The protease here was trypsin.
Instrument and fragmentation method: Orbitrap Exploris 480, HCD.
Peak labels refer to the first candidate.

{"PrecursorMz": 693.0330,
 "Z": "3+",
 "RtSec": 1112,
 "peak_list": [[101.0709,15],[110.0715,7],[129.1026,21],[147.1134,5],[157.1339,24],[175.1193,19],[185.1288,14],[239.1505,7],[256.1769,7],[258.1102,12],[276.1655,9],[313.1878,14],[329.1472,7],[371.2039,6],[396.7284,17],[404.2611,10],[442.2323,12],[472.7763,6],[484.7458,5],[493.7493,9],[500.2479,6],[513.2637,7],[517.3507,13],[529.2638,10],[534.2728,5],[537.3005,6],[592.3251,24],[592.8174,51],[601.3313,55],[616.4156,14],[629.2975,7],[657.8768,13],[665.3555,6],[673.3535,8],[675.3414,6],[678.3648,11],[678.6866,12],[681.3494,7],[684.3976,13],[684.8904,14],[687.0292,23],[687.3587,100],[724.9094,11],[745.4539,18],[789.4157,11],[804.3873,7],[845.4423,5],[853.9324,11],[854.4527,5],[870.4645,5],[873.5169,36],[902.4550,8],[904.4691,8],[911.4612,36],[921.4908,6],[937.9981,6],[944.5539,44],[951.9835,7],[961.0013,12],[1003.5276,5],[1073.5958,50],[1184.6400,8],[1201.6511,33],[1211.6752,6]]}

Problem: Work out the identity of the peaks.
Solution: imm(Q) at 101.0709, y1 at 175.1193, b2-NH3 at 239.1505, b2 at 256.1769, b3 at 371.2039, y6++ at 396.7284, b9-H2O++ at 484.7458, b9++ at 493.7493, b4 at 500.2479, b10++ at 529.2638, y4-NH3 at 534.2728, y9-H2O++ at 537.3005, b5 at 629.2975, parent-H2O+++ at 687.0292, parent-NH3+++ at 687.3587, y13++ at 724.9094, y14++ at 789.4157, y15-NH3++ at 845.4423, b16++ at 870.4645, y16-H2O++ at 902.4550, y7-NH3 at 904.4691, y16++ at 911.4612, y7 at 921.4908, b17++ at 951.9835, y8-NH3 at 1003.5276, y9-H2O at 1073.5958

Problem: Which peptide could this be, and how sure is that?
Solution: VRDEETGKAAVEQIGRYR (prob. 0.99)

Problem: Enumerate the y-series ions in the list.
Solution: y1, y6, y7, y13, y14 and y16.

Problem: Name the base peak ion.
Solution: The peak at m/z 687.3587 is assigned to parent-NH3+++, which represents the whole peptide after loss of ammonia.

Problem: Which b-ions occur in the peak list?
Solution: b2, b3, b4, b5, b9, b10, b16 and b17.